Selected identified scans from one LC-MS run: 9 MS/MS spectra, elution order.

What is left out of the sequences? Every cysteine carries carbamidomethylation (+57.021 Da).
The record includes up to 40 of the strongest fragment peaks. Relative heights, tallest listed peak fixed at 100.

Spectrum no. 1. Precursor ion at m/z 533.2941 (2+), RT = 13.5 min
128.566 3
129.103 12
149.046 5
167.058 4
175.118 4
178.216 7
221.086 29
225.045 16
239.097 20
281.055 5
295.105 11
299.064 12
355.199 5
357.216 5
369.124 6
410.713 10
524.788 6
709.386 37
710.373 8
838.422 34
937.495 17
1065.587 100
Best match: KVEPSNHVR, near certain
Modified residues: none; Monoisotopic mass: 1064.5727 Da; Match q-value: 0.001
Peaks accounted for:
175.118	y1
355.199	y6^2+
357.216	b3
410.713	y7-H2O^2+
524.788	parent-NH3^2+
709.386	y6
838.422	y7
937.495	y8
1065.587	parent

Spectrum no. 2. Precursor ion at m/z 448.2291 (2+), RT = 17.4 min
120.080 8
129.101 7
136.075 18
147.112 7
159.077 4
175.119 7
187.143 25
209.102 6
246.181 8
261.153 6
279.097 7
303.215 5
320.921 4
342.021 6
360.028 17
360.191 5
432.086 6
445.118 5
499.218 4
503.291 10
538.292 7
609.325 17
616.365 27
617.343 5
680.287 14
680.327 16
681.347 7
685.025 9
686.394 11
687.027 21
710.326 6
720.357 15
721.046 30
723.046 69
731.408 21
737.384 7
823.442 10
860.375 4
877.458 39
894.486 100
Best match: ASQAYEVK, very likely
Modified residues: none; Monoisotopic mass: 894.4447 Da; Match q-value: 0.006
Peaks accounted for:
129.101	y1-H2O
136.075	immonium Y
147.112	y1
159.077	b2
246.181	y2
360.191	y6-H2O^2+
538.292	y4
609.325	y5
720.357	y6-NH3
737.384	y6

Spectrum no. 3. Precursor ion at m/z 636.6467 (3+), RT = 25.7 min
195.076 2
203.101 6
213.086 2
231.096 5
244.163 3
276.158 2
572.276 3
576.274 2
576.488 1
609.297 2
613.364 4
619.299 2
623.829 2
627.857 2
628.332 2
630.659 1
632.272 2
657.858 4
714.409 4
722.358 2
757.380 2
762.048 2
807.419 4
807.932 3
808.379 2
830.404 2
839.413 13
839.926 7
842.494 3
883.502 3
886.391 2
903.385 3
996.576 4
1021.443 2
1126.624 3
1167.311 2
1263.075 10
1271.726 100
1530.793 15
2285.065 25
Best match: TEM[+15.9949]SETEEIKTPLQQK, very likely
Modified residues: oxidation on M3; Monoisotopic mass: 1906.9194 Da; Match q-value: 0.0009
Peaks accounted for:
203.101	a2
213.086	b2-H2O
231.096	b2
613.364	y5
657.858	y11^2+
714.409	y6
757.380	y13-NH3^2+
807.419	y14-CH4SO^2+
808.379	b14-H2O^2+
830.404	y14-H2O^2+
839.413	y14^2+
842.494	y7
1530.793	y13

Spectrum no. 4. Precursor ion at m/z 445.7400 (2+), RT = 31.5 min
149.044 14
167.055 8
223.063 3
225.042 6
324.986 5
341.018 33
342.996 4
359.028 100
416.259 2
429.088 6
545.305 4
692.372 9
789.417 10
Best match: TPFEQLR, very likely
Modified residues: none; Monoisotopic mass: 889.4658 Da; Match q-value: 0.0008
Peaks accounted for:
416.259	y3
545.305	y4
692.372	y5
789.417	y6

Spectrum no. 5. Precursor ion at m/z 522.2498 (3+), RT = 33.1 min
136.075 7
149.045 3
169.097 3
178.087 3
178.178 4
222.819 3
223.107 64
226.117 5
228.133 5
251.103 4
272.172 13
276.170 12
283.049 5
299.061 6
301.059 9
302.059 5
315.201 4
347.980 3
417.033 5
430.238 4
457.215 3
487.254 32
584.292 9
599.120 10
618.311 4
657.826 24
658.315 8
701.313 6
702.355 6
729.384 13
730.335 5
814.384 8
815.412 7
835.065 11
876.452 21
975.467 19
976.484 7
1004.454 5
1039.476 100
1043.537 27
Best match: SYFKPQLEDM[+15.9949]YK, very likely
Modified residues: oxidation on M10; Monoisotopic mass: 1563.7279 Da; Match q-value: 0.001
Peaks accounted for:
136.075	immonium Y
223.107	a2
226.117	internal-PQ
251.103	b2
276.170	internal-FK
457.215	y3
584.292	y9^2+
657.826	y10^2+
701.313	b11-NH3^2+
976.484	b8-NH3
1039.476	y8

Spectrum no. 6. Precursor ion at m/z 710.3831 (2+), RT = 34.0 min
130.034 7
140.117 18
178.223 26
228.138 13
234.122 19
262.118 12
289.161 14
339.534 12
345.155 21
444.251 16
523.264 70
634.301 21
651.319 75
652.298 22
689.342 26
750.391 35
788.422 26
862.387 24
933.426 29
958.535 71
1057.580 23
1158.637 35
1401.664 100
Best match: NFTVAVVDKDGVR, very likely
Modified residues: none; Monoisotopic mass: 1418.7518 Da; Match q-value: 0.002
Peaks accounted for:
234.122	a2
262.118	b2
345.155	b3-H2O
444.251	y8^2+
788.422	y7
958.535	y9
1057.580	y10
1158.637	y11

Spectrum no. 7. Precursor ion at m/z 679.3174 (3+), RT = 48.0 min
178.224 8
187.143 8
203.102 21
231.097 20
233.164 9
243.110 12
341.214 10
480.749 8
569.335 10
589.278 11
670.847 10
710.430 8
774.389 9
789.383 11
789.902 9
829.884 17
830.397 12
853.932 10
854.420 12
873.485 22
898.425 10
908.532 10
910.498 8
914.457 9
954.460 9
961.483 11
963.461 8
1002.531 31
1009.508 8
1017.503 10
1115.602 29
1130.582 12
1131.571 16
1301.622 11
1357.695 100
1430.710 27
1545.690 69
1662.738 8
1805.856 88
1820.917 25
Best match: TEFIDEYEAEKLEYEK, very likely
Modified residues: none; Monoisotopic mass: 2034.9310 Da; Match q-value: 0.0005
Peaks accounted for:
203.102	a2
231.097	b2
829.884	y13^2+
1009.508	y8
1301.622	y10
1545.690	y12
1805.856	y14

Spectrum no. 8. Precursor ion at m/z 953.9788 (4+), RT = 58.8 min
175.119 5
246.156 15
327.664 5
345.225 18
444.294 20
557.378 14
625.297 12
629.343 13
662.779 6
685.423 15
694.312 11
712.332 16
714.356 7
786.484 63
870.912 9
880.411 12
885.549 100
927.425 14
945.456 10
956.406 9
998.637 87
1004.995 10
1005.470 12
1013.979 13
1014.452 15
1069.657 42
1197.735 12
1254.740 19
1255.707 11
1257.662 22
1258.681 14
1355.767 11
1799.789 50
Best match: TEHSVASPASNSSSASNNAAGVSGVTSTGQAIVTQIVVAR, very likely
Modified residues: none; Monoisotopic mass: 3811.8937 Da; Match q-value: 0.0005
Peaks accounted for:
175.119	y1
246.156	y2
345.225	y3
444.294	y4
557.378	y5
625.297	b6
662.779	b14-H2O^2+
685.423	y6
694.312	b7-H2O
712.332	b7
786.484	y7
880.411	b9
885.549	y8
998.637	y9
1069.657	y10
1197.735	y11
1254.740	y12
1799.789	b19

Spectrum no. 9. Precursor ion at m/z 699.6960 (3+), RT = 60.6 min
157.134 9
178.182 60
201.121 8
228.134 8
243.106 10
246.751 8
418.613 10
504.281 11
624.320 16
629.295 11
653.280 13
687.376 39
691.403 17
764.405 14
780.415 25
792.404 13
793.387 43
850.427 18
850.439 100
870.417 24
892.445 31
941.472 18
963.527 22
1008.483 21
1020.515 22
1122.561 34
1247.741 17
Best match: VHELQGEVQNLYEQLAAR, very likely
Modified residues: none; Monoisotopic mass: 2096.0651 Da; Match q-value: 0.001
Peaks accounted for:
228.134	internal-VQ
624.320	b11^2+
687.376	y6
793.387	b7
850.439	y7
892.445	b8
963.527	y8
1020.515	b9

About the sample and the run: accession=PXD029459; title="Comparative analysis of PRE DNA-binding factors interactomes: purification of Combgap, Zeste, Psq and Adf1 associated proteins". The sample material stems from Drosophila melanogaster. Affinity purification coupled to mass spectrometry was used to identify proteins associated with four Polycomb Response Element DNA-binding factors (Combgap, Psq, Zeste and Adf1) in Drosophila. Nuclear extracts from S2 cells were immunoprecipitated with polyclonal antibodies against each factor or with non-immune rabbit IgG as a control, each in triplicate. Sample conditions: strain: S2 cells; material: nuclear extract; extract: immunoprecipitation eluate. Protease used: trypsin. MS/MS acquired on Orbitrap Fusion Lumos.